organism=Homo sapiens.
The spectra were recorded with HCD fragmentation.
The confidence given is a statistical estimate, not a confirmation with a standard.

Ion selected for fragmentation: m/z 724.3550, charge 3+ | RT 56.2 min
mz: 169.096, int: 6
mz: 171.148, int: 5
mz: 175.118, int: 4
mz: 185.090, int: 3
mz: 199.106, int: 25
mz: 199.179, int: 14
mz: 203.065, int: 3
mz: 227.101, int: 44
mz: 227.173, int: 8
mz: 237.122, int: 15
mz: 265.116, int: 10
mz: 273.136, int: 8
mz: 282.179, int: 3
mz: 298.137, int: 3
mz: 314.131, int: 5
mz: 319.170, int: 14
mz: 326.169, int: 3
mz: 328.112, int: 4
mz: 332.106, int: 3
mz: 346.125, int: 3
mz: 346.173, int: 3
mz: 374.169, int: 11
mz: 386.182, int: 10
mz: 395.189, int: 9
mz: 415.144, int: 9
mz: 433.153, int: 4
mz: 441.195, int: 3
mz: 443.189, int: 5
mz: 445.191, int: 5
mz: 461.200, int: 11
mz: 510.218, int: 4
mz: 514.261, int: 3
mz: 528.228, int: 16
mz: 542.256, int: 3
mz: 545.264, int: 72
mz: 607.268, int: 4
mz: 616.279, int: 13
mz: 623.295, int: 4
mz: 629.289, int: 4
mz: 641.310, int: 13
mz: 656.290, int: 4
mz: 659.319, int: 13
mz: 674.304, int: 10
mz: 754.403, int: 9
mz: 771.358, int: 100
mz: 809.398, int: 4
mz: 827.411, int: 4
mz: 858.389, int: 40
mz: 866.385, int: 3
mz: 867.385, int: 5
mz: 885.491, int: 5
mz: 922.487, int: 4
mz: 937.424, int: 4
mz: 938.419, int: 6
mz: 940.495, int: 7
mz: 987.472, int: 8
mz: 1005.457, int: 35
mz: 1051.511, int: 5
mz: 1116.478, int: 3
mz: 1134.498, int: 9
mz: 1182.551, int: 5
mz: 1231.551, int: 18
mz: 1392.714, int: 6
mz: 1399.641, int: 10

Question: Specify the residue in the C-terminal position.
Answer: R, that is, arginine.

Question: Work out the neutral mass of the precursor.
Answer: 2170.043 Da, which is the difference m/z − 1.00728 multiplied by 3.

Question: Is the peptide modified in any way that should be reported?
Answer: No modifications to list.

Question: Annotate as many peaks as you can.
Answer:
175.118: y1 +R
319.170: y3 +SG
545.264: y5 +PE
273.136: y5 2+
674.304: y6 +E
771.358: y7 +P
386.182: y7 2+
858.389: y8 +S
1005.457: y9 +F
1134.498: y10 +E
1231.551: y11 +P
616.279: y11 2+
1399.641: y13 +PA
227.173: b2 +IL
659.319: b6
940.495: b9 +LPA
656.290: y6-H2O
1116.478: y10-H2O
607.268: y11-H2O 2+
641.310: b6-H2O
922.487: b9-H2O
199.179: a2
169.096: internal PA
185.090: internal SP
199.106: internal PE-CO
203.065: internal SD
227.101: internal PE
282.179: internal LPA
298.137: internal APE
314.131: internal SPE
328.112: internal DET-H2O
332.106: internal SDE
346.125: internal DET
374.169: internal PEF
395.189: internal PAPE
433.153: internal SDET
445.191: internal LSDE
461.200: internal PEFS
542.256: internal PAPEF
629.289: internal PAPEFS

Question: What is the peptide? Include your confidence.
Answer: ILSDETLPAPEFSPEPESGR, probability 0.99

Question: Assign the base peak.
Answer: m/z 771.358 is identified as y7, representing the last 7 residues (PEPESGR), charge 1+.

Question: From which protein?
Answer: Alpha-1B-glycoprotein (A1BG, P04217), residues 300 to 319.

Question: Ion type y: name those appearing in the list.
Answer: y1, y3, y5, y6, y7, y8, y9, y10, y11 and y13.